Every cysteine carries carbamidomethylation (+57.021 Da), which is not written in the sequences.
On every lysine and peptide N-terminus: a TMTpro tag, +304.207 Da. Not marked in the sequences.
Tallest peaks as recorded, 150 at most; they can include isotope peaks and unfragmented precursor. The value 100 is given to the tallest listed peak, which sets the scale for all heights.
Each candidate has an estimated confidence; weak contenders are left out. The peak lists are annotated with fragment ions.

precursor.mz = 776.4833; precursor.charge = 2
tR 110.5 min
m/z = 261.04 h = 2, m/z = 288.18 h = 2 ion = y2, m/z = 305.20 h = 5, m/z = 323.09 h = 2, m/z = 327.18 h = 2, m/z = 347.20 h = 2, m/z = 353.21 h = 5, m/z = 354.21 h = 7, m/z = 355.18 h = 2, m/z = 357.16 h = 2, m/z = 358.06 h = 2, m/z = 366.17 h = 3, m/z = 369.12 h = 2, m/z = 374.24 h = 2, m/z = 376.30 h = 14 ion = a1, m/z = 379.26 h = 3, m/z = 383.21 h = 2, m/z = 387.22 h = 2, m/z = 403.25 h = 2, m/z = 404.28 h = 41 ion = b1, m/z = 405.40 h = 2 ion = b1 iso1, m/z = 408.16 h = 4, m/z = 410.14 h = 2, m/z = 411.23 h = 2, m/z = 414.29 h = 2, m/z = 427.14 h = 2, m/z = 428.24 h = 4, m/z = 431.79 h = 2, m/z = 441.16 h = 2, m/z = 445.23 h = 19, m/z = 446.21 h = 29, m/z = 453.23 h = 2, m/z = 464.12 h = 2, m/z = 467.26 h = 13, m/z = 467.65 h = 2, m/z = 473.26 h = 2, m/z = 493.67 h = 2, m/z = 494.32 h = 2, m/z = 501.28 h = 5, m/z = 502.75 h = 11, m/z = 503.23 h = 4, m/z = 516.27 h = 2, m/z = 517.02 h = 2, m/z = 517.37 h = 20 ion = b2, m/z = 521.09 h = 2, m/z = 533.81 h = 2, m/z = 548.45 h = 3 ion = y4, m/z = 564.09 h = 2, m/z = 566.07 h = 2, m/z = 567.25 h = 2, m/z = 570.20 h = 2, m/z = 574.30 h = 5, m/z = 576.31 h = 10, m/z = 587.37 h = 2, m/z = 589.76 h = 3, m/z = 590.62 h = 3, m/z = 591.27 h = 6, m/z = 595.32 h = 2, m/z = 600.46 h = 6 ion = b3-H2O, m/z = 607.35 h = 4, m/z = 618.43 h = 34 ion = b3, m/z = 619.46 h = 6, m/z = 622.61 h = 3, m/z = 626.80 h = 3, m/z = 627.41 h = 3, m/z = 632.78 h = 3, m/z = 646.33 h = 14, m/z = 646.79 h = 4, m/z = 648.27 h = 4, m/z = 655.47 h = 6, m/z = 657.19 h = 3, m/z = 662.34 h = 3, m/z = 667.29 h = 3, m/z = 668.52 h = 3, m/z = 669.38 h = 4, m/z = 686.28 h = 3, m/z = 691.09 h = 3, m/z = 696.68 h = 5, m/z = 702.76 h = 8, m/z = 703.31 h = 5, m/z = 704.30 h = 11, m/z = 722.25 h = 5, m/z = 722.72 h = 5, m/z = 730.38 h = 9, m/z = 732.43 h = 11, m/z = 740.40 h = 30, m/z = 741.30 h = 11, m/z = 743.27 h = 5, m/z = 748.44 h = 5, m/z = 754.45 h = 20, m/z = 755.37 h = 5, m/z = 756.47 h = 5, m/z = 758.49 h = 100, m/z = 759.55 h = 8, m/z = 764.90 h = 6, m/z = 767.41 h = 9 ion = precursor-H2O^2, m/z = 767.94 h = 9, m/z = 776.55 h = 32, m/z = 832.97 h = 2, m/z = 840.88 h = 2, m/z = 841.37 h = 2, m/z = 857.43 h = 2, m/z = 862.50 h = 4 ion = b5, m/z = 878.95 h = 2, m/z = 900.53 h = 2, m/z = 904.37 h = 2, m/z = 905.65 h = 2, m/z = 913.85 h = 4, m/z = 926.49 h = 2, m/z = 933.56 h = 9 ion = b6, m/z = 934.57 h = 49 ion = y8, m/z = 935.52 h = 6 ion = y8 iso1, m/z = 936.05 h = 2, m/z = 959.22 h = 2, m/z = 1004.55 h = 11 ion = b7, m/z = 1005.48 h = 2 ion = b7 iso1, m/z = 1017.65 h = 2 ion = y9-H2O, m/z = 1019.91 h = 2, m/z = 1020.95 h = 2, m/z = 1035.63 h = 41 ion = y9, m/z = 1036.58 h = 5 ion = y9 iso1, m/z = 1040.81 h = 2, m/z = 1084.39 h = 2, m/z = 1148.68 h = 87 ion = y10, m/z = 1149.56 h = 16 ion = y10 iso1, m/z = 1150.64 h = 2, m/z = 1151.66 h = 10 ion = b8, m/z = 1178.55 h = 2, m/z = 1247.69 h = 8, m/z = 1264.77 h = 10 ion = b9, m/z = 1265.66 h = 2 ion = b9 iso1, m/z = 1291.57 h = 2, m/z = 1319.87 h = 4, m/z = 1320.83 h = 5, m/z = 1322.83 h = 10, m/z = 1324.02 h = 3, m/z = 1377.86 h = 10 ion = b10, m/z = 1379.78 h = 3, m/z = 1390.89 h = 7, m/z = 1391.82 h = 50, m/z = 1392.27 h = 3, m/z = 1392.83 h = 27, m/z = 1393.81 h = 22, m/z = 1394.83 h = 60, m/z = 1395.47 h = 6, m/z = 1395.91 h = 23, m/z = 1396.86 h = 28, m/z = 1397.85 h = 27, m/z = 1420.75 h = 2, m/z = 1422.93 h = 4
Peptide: VLTPFAAFLIR
Confidence: fair
Other contenders: VLTPFAAFLLR (speculative)
These differ only by I and L, which have the same mass.
Measured neutral mass: 1550.952 Da

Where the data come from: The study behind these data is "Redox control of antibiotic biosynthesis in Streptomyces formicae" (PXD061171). Organism: Streptomyces formicae. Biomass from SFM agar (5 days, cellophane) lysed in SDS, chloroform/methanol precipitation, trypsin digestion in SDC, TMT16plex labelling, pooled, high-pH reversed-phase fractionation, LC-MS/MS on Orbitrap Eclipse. Recorded for this sample: material: whole-cell biomass; medium: SFM agar; time: 5 days growth. Proteolysis: trypsin. Instrument and fragmentation method: Orbitrap Eclipse, CID. Fragment tolerance: 0.5 m/z.